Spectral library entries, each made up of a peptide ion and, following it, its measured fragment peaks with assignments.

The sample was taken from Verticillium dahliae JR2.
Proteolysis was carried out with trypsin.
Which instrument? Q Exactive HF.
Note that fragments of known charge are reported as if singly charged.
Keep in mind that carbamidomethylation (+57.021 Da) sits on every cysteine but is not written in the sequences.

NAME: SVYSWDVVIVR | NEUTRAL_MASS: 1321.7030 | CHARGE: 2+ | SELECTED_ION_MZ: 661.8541
136.076/100% imm Y
973.547/92% y8
159.113/89% a2
1136.612/80% y9
700.438/66% y6
886.514/64% y7
585.410/47% y5
187.108/36% b2
175.120/25% y1
159.092/22% imm W
486.340/18% y4
223.108/16% int YS-CO
387.272/15% y3
120.081/12%
274.188/9% y2
251.104/9% int YS
350.171/8% b3
1118.596/6% y9-H2O
955.538/5% y8-H2O
129.102/4%
136.064/4%
419.189/4% b4-H2O
114.092/3%
213.161/3% int VI
302.112/3% int WD
246.124/3%
1138.594/3%
389.145/3% int SWD
143.119/3%
488.214/3% int SWDV
975.531/2%
201.124/2%
110.072/2%
119.050/2%
170.061/2%
169.133/2%
178.086/2%
560.320/2%
130.066/2%
161.761/2%
//
Conf.: very likely

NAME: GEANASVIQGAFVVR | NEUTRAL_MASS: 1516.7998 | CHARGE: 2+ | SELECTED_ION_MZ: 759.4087
889.526/100% y8
1075.618/94% y10
776.438/89% y7
988.591/67% y9
648.380/54% y6
175.120/20% y1
187.072/20% b2
1146.650/18% y11
355.123/16% b4-NH3
299.061/16%
1345.124/15%
1344.602/15%
186.089/14% int AN
1345.443/14%
258.109/13% b3
136.077/11%
273.723/10%
222.192/9%
158.548/9%
//
Conf.: near certain

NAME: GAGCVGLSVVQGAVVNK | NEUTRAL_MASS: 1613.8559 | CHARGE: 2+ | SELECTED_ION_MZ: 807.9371
1170.667/100% y12
1000.586/66% y10
814.475/49% y8
203.113/43%
129.102/35% y1-H2O
360.225/34% y3
587.352/22% y6
1347.168/22%
261.155/19% y2
354.175/17%
255.109/17%
1269.736/17% y13
226.118/16%
715.405/14% y7
222.442/14%
1346.636/13%
337.148/13%
200.692/13%
417.189/13% a5
1113.666/12% y11
136.077/12%
302.185/11%
346.118/11% b4
913.542/10% y9
597.265/10%
801.756/10%
117.635/10%
327.202/9% int VVQ
445.186/9% b5
1547.995/9%
128.045/9%
377.310/9%
407.192/8%
//
Conf.: near certain

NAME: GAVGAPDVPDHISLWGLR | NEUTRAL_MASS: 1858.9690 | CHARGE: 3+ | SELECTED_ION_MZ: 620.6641
1193.644/100% y10
213.087/43% int PD
731.423/38% y6
981.562/25% y8
844.505/18% y7
312.156/17% int PDV
284.157/14%
257.125/12%
1504.793/12% y13
1292.703/9% y11
183.113/9%
328.198/9% y3-NH3
1096.583/8% y9
228.135/8% b3
175.119/8% y1
157.097/8% int VG
277.217/7%
186.087/7%
531.302/6% y4
350.145/6% int PDH
414.272/6%
185.092/6% int PD-CO
491.286/6% y8++
229.130/6%
345.224/6% y3
1195.638/6%
129.102/6% int VG-CO
133.086/5%
183.149/5%
356.191/5% b5
412.217/5%
311.171/5%
644.387/5% y5
155.081/4%
136.076/4%
463.233/4% int PDHI
816.926/4% y15++
284.124/4% int APD
325.187/3% int VGAP
159.092/3% imm W
//
Conf.: near certain